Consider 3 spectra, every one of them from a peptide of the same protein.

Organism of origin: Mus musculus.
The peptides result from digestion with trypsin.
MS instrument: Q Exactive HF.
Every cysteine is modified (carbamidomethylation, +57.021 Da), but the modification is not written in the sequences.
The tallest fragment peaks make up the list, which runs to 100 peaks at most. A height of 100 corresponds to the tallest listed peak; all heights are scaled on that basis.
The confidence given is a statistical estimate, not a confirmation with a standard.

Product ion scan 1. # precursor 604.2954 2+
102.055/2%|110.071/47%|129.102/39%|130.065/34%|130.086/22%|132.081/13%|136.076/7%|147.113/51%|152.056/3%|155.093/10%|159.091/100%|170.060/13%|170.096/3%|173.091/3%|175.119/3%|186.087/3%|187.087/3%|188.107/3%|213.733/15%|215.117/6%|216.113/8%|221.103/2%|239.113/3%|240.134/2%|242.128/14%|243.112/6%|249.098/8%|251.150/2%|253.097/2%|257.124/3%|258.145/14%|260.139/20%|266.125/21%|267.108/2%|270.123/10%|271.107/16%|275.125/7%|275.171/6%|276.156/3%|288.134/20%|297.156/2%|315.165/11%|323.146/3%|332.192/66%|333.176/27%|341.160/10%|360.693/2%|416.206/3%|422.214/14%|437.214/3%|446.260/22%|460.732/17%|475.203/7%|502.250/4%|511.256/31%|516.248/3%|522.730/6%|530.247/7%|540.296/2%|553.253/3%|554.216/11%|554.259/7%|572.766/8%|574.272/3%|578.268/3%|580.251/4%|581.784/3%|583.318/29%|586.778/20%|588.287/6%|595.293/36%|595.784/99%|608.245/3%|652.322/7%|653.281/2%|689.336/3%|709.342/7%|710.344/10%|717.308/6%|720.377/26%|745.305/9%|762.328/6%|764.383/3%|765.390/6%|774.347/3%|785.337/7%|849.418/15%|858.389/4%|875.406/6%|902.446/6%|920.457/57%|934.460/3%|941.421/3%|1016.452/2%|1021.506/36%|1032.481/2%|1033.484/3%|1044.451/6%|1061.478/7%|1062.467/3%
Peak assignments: 147.113 = y1 | 276.156 = y2 | 333.176 = y3 | 446.260 = y4 | 583.318 = y5 | 720.377 = y6 | 360.693 = y6(2+) | 849.418 = y7 | 920.457 = y8 | 460.732 = y8(2+) | 1021.506 = y9 | 511.256 = y9(2+) | 288.134 = b2 | 762.328 = b6 | 875.406 = b7 | 1061.478 = b9 | 129.102 = y1-H2O | 130.086 = y1-NH3 | 258.145 = y2-H2O | 315.165 = y3-H2O | 416.206 = y7-H2O(2+) | 902.446 = y8-H2O | 502.250 = y9-H2O(2+) | 270.123 = b2-H2O | 341.160 = b3-H2O | 260.139 = a2 | 1033.484 = a9 | 595.293 = parent-H2O(2+) | 595.784 = parent-NH3(2+) | 173.091 = int. TA | 239.113 = int. EH-CO | 249.098 = int. EH-H2O | 251.150 = int. HL | 267.108 = int. EH | 275.125 = int. HH | 437.214 = int. HLGE | 475.203 = int. AEHH | 102.055 = immonium E | 110.071 = immonium H | 159.091 = immonium W
Hits:
- WTAEHHLGEK | 99%

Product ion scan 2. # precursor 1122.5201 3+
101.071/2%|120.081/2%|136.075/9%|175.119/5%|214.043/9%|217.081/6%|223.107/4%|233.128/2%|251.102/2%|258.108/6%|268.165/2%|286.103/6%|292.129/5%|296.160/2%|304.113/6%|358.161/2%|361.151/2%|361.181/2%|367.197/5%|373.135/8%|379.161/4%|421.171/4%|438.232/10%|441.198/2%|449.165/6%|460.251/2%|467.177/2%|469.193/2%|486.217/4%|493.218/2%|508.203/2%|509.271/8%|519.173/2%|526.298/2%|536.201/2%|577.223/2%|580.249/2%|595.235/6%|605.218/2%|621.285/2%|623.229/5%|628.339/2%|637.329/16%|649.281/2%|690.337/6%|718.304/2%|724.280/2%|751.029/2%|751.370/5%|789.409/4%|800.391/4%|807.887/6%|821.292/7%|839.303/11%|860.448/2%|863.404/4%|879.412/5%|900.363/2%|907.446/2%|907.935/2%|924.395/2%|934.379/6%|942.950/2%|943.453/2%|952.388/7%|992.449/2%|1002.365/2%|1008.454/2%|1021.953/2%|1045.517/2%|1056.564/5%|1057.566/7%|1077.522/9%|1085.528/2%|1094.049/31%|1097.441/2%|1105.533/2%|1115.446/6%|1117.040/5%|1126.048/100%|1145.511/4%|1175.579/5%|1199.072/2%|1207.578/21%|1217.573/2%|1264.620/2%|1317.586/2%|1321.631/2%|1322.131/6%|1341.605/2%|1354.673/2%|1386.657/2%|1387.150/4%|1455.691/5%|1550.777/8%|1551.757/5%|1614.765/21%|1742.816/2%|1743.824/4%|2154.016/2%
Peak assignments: 175.119 = y1 | 493.218 = y4 | 580.249 = y5 | 879.412 = y7 | 1008.454 = y8 | 1145.511 = y9 | 1317.586 = y11 | 1614.765 = y14 | 807.887 = y14(2+) | 1742.816 = y15 | 942.950 = y17(2+) | 2154.016 = y20 | 1077.522 = y20(2+) | 1126.048 = y21(2+) | 1207.578 = y22(2+) | 1321.631 = y24(2+) | 217.081 = b2 | 304.113 = b3 | 467.177 = b4 | 595.235 = b5 | 724.280 = b6 | 839.303 = b7 | 952.388 = b8 | 1115.446 = b9 | 1550.777 = y14-CH4SO | 863.404 = y15-NH3(2+) | 1045.517 = y20-CH4SO(2+) | 1094.049 = y21-CH4SO(2+) | 1117.040 = y21-H2O(2+) | 1175.579 = y22-CH4SO(2+) | 1199.072 = y22-NH3(2+) | 286.103 = b3-H2O | 449.165 = b4-H2O | 577.223 = b5-H2O | 821.292 = b7-H2O | 934.379 = b8-H2O | 1097.441 = b9-H2O | 924.395 = a8 | 223.107 = int. SY-CO | 251.102 = int. SY | 258.108 = int. QE | 292.129 = int. YQ | 296.160 = int. PPT | 358.161 = int. EDI | 361.151 = int. SYQ-H2O | 367.197 = int. PPTA | 373.135 = int. QED | 379.161 = int. SYQ | 421.171 = int. YQE | 438.232 = int. PPTAA | 486.217 = int. QEDI | 508.203 = int. ESYQ | 509.271 = int. PPTAAA | 536.201 = int. YQED | 101.071 = immonium Q | 136.075 = immonium Y | 943.453 = y17(2+) 13C
Hits:
- SESYQEDIYPPTAAAQPSLTAHEWLSGM[Oxidation]NR | 99%

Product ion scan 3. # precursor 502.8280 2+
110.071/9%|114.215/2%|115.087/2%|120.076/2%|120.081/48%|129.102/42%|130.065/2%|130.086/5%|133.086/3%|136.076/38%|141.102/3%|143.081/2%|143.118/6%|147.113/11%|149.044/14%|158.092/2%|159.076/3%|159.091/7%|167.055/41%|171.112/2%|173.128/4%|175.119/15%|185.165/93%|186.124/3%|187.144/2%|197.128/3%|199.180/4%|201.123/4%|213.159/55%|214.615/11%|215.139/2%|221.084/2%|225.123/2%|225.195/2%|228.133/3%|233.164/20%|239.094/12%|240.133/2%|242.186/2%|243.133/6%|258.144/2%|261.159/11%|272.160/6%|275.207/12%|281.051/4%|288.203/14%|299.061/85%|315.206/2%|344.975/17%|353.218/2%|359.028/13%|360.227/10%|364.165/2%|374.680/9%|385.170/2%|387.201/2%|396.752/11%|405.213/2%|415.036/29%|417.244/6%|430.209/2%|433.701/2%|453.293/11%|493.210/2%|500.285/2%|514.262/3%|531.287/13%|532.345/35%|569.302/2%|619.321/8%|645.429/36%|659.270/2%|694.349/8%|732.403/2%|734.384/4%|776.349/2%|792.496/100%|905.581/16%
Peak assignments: 147.113 = y1 | 275.207 = y2 | 532.345 = y5 | 645.429 = y6 | 792.496 = y7 | 396.752 = y7(2+) | 905.581 = y8 | 453.293 = y8(2+) | 213.159 = b2 | 360.227 = b3 | 129.102 = y1-H2O | 130.086 = y1-NH3 | 185.165 = a2 | 143.118 = int. LG-CO | 171.112 = int. LG | 173.128 = int. SL-CO | 201.123 = int. SL | 233.164 = int. LF-CO | 240.133 = int. LGS-H2O | 242.186 = int. LK | 258.144 = int. LGS | 261.159 = int. LF | 405.213 = int. FLGS | 120.081 = immonium F
Hits:
- VLFLGSLKK | 99%

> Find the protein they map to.
Coronin-2A (Coro2a, Q8C0P5).

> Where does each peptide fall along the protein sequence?
VLFLGSLKK (228-236), SESYQEDIYPPTAAAQPSLTAHEWLSGMNR (361-390), WTAEHHLGEK (452-461).

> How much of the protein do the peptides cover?
49 of 524 amino acid residues (9%).